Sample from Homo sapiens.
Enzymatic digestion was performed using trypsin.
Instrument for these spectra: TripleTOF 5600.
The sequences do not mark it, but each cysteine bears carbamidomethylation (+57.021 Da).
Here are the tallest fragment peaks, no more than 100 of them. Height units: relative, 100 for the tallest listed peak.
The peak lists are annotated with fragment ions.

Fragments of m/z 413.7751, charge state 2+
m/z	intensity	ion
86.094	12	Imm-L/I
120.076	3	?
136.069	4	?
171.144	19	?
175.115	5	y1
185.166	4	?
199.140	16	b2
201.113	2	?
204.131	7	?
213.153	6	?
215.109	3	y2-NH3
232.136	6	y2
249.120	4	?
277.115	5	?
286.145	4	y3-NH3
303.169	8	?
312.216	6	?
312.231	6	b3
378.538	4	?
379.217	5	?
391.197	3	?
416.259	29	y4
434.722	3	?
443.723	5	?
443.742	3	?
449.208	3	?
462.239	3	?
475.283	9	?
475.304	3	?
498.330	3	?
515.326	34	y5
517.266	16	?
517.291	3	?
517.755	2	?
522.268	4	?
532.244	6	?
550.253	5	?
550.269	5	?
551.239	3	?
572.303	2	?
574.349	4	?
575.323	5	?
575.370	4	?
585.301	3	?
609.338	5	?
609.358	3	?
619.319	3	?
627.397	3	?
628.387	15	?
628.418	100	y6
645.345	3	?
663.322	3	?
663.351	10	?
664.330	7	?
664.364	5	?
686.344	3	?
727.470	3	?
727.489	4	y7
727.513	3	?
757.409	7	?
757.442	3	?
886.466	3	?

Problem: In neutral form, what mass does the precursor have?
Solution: A neutral mass of 825.536 Da follows from (m/z − 1.00728) × 2.

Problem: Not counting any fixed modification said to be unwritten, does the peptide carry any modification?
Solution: No reportable modification.

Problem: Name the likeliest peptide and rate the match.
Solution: VVLVLAGR (secure, 99%)

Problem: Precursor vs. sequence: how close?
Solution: Calculated m/z: 413.7791; error: -9.6 ppm.